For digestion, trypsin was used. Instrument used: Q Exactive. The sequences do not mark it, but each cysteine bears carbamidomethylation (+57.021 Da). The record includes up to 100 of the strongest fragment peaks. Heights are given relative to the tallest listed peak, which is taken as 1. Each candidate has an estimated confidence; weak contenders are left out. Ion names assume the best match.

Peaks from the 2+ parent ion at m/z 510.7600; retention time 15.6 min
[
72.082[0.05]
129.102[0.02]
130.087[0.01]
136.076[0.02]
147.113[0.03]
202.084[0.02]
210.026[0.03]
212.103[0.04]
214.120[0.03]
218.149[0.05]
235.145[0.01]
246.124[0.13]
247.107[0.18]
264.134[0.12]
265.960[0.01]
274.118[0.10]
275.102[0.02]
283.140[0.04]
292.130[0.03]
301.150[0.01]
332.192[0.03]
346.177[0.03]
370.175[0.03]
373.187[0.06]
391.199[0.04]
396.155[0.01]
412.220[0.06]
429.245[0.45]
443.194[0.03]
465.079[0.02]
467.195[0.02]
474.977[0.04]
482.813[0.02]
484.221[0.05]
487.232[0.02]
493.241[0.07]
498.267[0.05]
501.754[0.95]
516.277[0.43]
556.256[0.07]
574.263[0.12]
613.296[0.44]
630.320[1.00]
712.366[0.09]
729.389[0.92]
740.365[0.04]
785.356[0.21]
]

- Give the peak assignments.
  imm(V) 72.082, y1-H2O 129.102, y1-NH3 130.087, imm(Y) 136.076, y1 147.113, PN internal 212.103, VN internal 214.120, y2 218.149, a2 264.134, b2-H2O 274.118, b2-NH3 275.102, PNA internal 283.140, b2 292.130, VNS internal 301.150, y3 332.192, SPNA internal 370.175, b3-H2O 373.187, b3 391.199, y4-NH3 412.220, y4 429.245, b4-H2O 487.232, y5-H2O 498.267, parent-H2O 2+ 501.754, y5 516.277, b5-H2O 574.263, y6-NH3 613.296, y6 630.320, y7-NH3 712.366, y7 729.389, b7-H2O 785.356

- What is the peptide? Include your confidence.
  QYVNSPNAK
P(correct): 99%

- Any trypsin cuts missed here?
  No site was missed.

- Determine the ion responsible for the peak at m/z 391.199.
  Identity of m/z 391.199: b3 - the first 3 residues (QYV), charge 1+.

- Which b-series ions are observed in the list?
  b2 and b3.